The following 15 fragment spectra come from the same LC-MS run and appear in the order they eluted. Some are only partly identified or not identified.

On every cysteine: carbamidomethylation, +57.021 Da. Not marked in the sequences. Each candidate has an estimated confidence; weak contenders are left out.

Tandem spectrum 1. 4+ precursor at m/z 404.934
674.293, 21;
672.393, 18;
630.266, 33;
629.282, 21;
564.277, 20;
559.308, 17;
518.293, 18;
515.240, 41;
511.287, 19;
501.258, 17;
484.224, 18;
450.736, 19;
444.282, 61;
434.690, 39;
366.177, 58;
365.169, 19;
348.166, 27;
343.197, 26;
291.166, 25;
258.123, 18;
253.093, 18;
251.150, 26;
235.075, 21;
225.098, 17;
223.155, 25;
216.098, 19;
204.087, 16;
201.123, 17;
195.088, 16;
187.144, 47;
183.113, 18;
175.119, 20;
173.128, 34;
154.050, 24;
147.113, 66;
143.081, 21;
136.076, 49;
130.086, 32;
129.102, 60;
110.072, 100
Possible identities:
1. SM(ox)SQVTVGHDMHSGK 0.90
Precursor neutral mass: 1615.707 Da
What each peak is: 147.113 is y1, 291.166 is y3, 674.293 is y6, 434.690 is y8^2+, 484.224 is y9^2+, 235.075 is b2, 129.102 is y1-H2O, 130.086 is y1-NH3, 110.072 is imm. H

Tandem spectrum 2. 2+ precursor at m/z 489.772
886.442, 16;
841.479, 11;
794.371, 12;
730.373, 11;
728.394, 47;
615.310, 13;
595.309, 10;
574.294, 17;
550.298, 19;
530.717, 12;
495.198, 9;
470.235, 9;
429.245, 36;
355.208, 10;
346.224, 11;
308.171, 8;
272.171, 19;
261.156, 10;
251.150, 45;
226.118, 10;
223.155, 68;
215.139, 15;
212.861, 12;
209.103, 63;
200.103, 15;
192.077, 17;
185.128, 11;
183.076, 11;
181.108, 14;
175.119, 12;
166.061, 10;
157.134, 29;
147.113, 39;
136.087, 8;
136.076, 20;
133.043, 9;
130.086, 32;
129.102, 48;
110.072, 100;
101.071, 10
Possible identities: unassigned
Precursor neutral mass: 977.529 Da

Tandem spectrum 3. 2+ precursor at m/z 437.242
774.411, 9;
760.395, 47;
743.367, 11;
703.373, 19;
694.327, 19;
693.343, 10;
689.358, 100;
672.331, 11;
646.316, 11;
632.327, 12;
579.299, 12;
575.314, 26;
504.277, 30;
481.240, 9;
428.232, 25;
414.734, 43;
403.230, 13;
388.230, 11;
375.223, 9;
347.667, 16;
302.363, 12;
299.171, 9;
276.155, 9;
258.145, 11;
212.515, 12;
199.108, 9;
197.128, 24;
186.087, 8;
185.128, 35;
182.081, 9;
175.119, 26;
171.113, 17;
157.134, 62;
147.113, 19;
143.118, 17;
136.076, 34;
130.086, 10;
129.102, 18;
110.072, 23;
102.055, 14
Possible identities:
1. VAASAVEAR 0.80
2. ALNDAIEK 0.05
3. something else 0.15
Precursor neutral mass: 872.469 Da
What each peak is, taking the likeliest candidate: 175.119 is y1, 703.373 is y7, 774.411 is y8, 171.113 is b2, 143.118 is a2, 102.055 is imm. E

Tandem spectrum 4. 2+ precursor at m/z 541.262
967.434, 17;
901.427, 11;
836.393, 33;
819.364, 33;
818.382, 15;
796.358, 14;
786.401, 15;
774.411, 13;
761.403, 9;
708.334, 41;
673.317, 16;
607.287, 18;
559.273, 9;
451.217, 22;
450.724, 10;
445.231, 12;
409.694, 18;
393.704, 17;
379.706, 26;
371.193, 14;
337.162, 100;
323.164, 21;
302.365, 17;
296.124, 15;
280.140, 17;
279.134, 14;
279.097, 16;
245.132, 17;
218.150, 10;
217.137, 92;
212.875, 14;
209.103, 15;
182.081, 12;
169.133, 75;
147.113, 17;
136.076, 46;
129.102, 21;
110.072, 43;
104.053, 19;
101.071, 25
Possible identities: unidentified
Precursor neutral mass: 1080.509 Da

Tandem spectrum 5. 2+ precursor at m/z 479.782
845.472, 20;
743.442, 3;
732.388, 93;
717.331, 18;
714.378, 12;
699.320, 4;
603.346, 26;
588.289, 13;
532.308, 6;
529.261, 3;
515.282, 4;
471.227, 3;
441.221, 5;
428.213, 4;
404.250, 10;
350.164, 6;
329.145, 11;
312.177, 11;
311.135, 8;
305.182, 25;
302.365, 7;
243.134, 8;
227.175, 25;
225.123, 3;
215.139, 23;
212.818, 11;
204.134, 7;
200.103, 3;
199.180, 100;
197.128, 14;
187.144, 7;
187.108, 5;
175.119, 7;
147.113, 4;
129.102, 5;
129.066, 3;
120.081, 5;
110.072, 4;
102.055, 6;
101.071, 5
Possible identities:
1. IIEAQVTGK 0.99
Precursor neutral mass: 957.549 Da
What each peak is: 147.113 is y1, 204.134 is y2, 305.182 is y3, 404.250 is y4, 532.308 is y5, 603.346 is y6, 732.388 is y7, 845.472 is y8, 227.175 is b2, 129.102 is y1-H2O, 187.108 is y2-NH3, 515.282 is y5-NH3, 714.378 is y7-H2O, 199.180 is a2, 200.103 is AQ internal, 215.139 is IE-CO internal, 225.123 is IE-H2O internal, 243.134 is IE internal, 311.135 is EAQ-H2O internal, 329.145 is EAQ internal, 428.213 is EAQV internal, 101.071 is imm. Q, 102.055 is imm. E

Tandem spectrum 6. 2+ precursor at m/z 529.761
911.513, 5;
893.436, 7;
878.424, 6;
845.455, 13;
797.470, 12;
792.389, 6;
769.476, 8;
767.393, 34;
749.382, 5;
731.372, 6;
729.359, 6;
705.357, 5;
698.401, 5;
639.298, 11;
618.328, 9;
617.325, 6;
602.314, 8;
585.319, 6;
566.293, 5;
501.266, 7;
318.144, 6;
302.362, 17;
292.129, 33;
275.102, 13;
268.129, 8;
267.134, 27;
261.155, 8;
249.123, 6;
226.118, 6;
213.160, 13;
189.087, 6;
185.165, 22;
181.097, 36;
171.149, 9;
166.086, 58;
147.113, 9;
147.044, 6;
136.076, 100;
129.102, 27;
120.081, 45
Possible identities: unknown
Precursor neutral mass: 1057.507 Da

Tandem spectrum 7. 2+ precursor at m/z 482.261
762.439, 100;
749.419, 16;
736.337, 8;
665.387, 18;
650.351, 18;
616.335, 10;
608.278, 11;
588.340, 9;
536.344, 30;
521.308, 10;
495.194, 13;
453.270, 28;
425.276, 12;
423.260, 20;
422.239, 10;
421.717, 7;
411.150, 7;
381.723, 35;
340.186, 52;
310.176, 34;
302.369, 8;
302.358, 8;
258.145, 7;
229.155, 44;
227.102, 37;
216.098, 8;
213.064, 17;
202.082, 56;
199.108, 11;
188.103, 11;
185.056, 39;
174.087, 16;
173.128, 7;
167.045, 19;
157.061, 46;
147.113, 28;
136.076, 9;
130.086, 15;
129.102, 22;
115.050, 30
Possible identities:
1. SNPEIIYK 0.98
Precursor neutral mass: 962.507 Da
What each peak is: 147.113 is y1, 310.176 is y2, 423.260 is y3, 536.344 is y4, 665.387 is y5, 762.439 is y6, 381.723 is y6^2+, 202.082 is b2, 129.102 is y1-H2O, 130.086 is y1-NH3, 185.056 is b2-NH3, 411.150 is b4-NH3, 174.087 is a2, 199.108 is PE-CO internal, 227.102 is PE internal, 340.186 is PEI internal, 453.270 is PEII internal, 616.335 is PEIIY internal, 136.076 is imm. Y
Probably co-isolated: NTVEVFQK (2+), giving 216.098 is b2, 422.239 is y3, 521.308 is y4, 650.351 is y5, 749.419 is y6

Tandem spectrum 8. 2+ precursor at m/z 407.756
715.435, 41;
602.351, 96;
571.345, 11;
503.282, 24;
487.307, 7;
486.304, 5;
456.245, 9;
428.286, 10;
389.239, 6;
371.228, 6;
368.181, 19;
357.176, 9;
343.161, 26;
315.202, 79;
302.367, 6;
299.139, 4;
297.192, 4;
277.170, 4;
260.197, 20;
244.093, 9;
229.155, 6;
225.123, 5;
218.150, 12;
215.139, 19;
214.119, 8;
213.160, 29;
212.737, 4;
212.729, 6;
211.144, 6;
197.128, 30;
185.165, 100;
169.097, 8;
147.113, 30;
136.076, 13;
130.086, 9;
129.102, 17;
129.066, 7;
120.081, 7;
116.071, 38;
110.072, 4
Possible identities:
1. VLVNELK 0.98
Precursor neutral mass: 813.497 Da
What each peak is: 147.113 is y1, 260.197 is y2, 389.239 is y3, 503.282 is y4, 602.351 is y5, 715.435 is y6, 213.160 is b2, 129.102 is y1-H2O, 130.086 is y1-NH3, 371.228 is y3-H2O, 185.165 is a2, 214.119 is VN internal, 244.093 is NE internal, 343.161 is VNE internal, 357.176 is NEL internal, 456.245 is LVNE internal

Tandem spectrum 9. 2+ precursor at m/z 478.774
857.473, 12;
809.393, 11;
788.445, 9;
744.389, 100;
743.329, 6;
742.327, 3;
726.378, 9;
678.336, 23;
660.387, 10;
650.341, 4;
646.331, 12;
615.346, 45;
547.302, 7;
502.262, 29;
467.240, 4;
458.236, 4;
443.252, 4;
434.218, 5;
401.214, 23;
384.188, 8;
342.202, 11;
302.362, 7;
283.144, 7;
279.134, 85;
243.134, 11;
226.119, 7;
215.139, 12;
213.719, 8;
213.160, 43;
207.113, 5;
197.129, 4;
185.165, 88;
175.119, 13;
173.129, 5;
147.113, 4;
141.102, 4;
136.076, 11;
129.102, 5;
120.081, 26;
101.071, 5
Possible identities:
1. APQLIMQR 0.90
Precursor neutral mass: 955.533 Da
What each peak is: 175.119 is y1, 434.218 is y3, 547.302 is y4, 660.387 is y5, 788.445 is y6, 443.252 is y7^2+, 141.102 is a2, 101.071 is imm. Q

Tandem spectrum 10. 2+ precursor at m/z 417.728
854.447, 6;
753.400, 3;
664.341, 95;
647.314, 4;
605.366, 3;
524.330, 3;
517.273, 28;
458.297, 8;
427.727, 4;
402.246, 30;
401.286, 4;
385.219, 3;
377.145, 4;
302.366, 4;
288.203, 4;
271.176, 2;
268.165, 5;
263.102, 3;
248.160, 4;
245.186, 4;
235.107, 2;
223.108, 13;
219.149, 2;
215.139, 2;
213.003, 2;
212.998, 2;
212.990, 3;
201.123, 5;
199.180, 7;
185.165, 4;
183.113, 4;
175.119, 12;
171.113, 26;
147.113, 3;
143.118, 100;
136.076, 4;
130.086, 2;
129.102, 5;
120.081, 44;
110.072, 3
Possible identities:
1. AVFDNLR 0.95
Precursor neutral mass: 833.441 Da
What each peak is: 175.119 is y1, 288.203 is y2, 402.246 is y3, 517.273 is y4, 664.341 is y5, 171.113 is b2, 271.176 is y2-NH3, 385.219 is y3-NH3, 647.314 is y5-NH3, 143.118 is a2, 235.107 is FD-CO internal, 263.102 is FD internal, 377.145 is FDN internal, 120.081 is imm. F

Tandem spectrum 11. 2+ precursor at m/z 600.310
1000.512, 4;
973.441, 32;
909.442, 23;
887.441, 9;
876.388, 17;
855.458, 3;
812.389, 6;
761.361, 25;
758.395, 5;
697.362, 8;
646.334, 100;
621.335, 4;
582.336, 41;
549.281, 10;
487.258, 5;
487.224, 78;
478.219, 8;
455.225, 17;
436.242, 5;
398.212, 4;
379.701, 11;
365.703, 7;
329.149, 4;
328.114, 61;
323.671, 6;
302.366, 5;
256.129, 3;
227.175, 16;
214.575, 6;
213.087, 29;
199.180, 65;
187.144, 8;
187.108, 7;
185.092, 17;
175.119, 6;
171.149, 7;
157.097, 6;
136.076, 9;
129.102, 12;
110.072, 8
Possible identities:
1. LIPDDPGGLM(ox)R 0.95
Precursor neutral mass: 1198.605 Da
What each peak is: 175.119 is y1, 549.281 is y5, 646.334 is y6, 323.671 is y6^2+, 761.361 is y7, 876.388 is y8, 973.441 is y9, 487.224 is y9^2+, 227.175 is b2, 582.336 is y6-CH4SO, 697.362 is y7-CH4SO, 812.389 is y8-CH4SO, 909.442 is y9-CH4SO, 455.225 is y9-CH4SO^2+, 478.219 is y9-H2O^2+, 199.180 is a2, 185.092 is PD-CO internal, 213.087 is PD internal, 328.114 is PDD internal

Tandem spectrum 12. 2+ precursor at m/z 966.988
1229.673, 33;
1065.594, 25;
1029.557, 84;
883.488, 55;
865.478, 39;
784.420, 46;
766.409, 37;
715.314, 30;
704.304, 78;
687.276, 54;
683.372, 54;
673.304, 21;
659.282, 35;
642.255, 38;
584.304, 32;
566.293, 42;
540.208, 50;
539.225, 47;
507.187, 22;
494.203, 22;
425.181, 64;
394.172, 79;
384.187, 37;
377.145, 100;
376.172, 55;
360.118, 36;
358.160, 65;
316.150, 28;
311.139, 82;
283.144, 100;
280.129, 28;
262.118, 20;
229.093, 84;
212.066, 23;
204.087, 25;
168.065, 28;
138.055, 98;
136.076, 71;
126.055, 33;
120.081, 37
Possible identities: no confident match
Precursor neutral mass: 1931.961 Da

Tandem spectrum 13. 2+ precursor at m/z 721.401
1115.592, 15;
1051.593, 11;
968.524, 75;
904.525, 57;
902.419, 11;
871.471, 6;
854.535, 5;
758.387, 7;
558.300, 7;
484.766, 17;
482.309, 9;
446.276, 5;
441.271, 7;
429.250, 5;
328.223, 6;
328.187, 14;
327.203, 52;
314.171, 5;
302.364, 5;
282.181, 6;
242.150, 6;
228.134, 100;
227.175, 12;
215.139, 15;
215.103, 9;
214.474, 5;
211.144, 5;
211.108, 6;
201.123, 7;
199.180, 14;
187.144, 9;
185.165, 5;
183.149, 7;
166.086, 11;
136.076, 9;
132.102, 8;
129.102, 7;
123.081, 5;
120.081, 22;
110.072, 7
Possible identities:
1. LNVFPIEM(ox)PPLR 0.85
2. something else 0.15
Precursor neutral mass: 1440.787 Da
What each peak is: 482.309 is y4, 758.387 is y6, 871.471 is y7, 968.524 is y8, 484.766 is y8^2+, 1115.592 is y9, 558.300 is y9^2+, 228.134 is b2, 327.203 is b3, 904.525 is y8-CH4SO, 1051.593 is y9-CH4SO, 211.108 is b2-NH3, 183.149 is PI-CO internal, 211.144 is PI internal, 120.081 is imm. F

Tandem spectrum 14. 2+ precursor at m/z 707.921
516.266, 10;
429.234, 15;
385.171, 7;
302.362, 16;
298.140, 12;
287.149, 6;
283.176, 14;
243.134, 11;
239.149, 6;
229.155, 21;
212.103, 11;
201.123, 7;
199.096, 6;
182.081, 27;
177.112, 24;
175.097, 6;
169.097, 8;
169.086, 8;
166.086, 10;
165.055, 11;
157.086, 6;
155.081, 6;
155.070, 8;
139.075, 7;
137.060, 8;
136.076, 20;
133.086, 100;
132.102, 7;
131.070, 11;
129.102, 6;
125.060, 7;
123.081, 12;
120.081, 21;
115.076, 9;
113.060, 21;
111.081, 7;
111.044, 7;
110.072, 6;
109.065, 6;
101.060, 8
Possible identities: unidentified
Precursor neutral mass: 1413.827 Da

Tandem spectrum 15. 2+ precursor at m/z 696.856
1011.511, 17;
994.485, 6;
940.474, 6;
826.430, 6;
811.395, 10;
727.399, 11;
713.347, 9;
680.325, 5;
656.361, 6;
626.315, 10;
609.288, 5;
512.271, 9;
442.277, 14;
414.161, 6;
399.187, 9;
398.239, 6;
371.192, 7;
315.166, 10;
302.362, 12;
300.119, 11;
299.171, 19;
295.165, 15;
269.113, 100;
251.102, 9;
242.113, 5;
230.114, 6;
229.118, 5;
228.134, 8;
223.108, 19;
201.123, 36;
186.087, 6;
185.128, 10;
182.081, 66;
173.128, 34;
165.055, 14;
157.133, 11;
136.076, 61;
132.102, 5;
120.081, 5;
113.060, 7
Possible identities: no confident match
Precursor neutral mass: 1391.697 Da

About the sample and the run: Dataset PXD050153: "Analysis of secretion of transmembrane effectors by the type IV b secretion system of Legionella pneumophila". Species sampled: Legionella pneumophila. The digesting enzyme was trypsin. Fragmentation was carried out by HCD, with Q Exactive as the instrument.